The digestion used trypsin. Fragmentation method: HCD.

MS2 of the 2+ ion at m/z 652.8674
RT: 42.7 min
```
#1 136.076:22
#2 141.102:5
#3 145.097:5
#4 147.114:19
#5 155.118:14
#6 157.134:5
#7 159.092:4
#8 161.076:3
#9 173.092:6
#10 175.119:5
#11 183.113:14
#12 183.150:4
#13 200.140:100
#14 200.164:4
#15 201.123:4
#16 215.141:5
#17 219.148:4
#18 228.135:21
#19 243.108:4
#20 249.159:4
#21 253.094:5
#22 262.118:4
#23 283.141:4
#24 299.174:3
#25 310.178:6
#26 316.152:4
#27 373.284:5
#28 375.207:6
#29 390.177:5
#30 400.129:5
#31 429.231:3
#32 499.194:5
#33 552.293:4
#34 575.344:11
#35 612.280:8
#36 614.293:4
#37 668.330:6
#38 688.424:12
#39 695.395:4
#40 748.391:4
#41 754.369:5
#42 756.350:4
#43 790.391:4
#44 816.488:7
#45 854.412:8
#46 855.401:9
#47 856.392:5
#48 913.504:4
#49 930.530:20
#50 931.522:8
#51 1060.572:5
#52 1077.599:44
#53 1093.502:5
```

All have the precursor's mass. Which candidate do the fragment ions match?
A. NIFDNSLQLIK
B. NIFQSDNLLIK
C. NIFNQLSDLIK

(C)

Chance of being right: 99%
Peak assignments: 147.11 (y1) | 373.28 (y3) | 575.34 (y5) | 688.42 (y6) | 816.49 (y7) | 930.53 (y8) | 1077.60 (y9) | 228.14 (b2) | 375.21 (b3) | 913.50 (y8-NH3) | 1060.57 (y9-NH3) | 200.14 (a2) | 183.11 (internal LS-H2O) | 201.12 (internal LS) | 243.11 (internal NQ) | 262.12 (internal FN) | 316.15 (internal LSD) | 390.18 (internal FNQ)
Probable co-eluting peptide: DHM(+15.99)VLLEFVTAAGITHGMDELYK (4+), giving 253.09 (b2) | 310.18 (y2) | 400.13 (b3) | 612.28 (b5) | 854.41 (b7) | 855.40 (y7) | 1093.50 (y9)